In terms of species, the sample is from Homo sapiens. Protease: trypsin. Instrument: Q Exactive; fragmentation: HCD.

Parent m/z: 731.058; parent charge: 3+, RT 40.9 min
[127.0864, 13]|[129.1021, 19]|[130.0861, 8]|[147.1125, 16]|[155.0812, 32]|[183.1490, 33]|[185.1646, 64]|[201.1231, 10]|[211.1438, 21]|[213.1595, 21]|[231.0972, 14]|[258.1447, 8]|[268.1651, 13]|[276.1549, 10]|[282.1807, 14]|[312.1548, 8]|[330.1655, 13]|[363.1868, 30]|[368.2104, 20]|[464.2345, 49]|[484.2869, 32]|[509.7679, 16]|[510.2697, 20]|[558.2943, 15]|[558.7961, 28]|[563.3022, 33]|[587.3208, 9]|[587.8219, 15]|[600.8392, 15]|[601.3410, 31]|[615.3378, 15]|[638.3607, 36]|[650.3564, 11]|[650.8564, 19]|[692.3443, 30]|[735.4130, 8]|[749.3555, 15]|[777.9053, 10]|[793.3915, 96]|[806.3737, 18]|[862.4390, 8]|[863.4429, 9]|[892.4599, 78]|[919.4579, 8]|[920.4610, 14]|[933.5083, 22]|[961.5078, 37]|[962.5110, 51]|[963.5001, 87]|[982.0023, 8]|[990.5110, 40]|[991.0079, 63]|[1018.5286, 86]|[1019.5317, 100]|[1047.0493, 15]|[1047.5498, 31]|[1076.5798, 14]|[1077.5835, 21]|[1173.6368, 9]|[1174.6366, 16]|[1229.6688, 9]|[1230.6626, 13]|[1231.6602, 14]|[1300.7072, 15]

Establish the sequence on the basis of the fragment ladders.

Precursor at m/z 731.058 and 3+, hence neutral mass 2190.152 Da.

For the y series, read from the C-terminus and start from water plus a proton (19.018):
y1 147.1125: +128.0947 = K
y2 276.1549: +129.0424 = E
y3 363.1868: +87.0319 = S
y4 464.2345: +101.0477 = T
y5 563.3022: +99.0677 = V
y6 692.3443: +129.0421 = E
y7 793.3915: +101.0472 = T
y8 892.4599: +99.0684 = V
y9 963.5001: +71.0402 = A
y10 1076.5798: +113.0797 = L/I
y11 1173.6368: +97.0570 = P
y12 1230.6626: +57.0258 = G
End of the y ladder to MH+: 960.50 = an unread stretch

From a start of one proton (1.007), the b ions read from the N-terminal end:
b2 213.1595: +212.1522 = a gap that may be L/I + V (this step gives no order)
b4 484.2869: +271.1274 = a gap that may be D + R (this step gives no order)
b6 638.3607: +154.0738 = a gap that may be G + P (this step gives no order)
b7 735.4130: +97.0523 = P
b9 961.5078: +226.0948 = a gap that may be E + P (this step gives no order)
b10 1018.5286: +57.0208 = G

Putting the steps together: [gap 212.1522][gap 271.1274][gap 154.0738]P[gap 226.0948]GPLAVTEVTSEK. This is not a full sequence. L stands for leucine or isoleucine, which have the same mass.

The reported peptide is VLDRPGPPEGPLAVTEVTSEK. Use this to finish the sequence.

212.1522 = VL (calculated 212.152)
271.1274 = DR (calculated 271.128)
154.0738 = PG (calculated 154.074)
226.0948 = PE (calculated 226.095)
Peptide mass: 2190.153 Da (calculated).

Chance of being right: 99%
Peak assignments: 147.1125 [y1]; 276.1549 [y2]; 363.1868 [y3]; 464.2345 [y4]; 563.3022 [y5]; 692.3443 [y6]; 793.3915 [y7]; 892.4599 [y8]; 963.5001 [y9]; 1076.5798 [y10]; 1173.6368 [y11]; 587.3208 [y11++]; 1230.6626 [y12]; 213.1595 [b2]; 484.2869 [b4]; 638.3607 [b6]; 735.4130 [b7]; 368.2104 [b7++]; 961.5078 [b9]; 1018.5286 [b10]; 509.7679 [b10++]; 558.2943 [b11++]; 650.3564 [b13++]; 129.1021 [y1-H2O]; 130.0861 [y1-NH3]; 258.1447 [y2-H2O]; 185.1646 [a2]; 933.5083 [a9]; 127.0864 [int PG-CO]; 155.0812 [int PG]; 183.1490 [int PL-CO]; 201.1231 [int VT]; 211.1438 [int PL]; 231.0972 [int TE]; 268.1651 [int GPL]; 282.1807 [int PLA]; 312.1548 [int VTE-H2O]; 330.1655 [int VTE]; 510.2697 [b10++ 13C]; 1019.5317 [b10 13C]; 1231.6602 [y12 13C]